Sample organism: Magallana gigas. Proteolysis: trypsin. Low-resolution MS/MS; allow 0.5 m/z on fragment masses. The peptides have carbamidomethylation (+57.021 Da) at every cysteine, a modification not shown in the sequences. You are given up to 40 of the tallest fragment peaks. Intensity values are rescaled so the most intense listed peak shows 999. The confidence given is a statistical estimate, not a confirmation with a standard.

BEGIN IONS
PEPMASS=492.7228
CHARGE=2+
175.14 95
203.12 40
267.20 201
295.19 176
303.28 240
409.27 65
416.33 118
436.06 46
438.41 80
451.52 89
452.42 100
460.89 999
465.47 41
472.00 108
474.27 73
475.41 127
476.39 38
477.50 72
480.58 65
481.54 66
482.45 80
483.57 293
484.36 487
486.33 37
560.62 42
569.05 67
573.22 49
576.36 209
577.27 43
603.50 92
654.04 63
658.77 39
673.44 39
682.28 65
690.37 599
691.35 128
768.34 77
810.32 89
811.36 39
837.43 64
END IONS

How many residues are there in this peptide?
7 residues.

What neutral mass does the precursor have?
The value is 983.431 Da, the product of (m/z − 1.00728) and 2.

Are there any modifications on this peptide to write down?
Yes. To report: oxidation on M1.

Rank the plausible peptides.
M[+15.9949]FNCIQR (firm)

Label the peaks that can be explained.
y1 +R 175.14
y2 +Q 303.28
y3 +I 416.33
y4 +C 576.36
y5 +N 690.37
y6 +F 837.43
b2 +M[+15.9949]F 295.19
b3 +N 409.27
b5 +CI 682.28
b6 +Q 810.32
y5-NH3 673.44
a2 267.20
parent-H2O^2+ 483.57
y4 isotope 577.27
y5 isotope 691.35
b6 isotope 811.36

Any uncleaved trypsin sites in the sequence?
Missed sites: 0.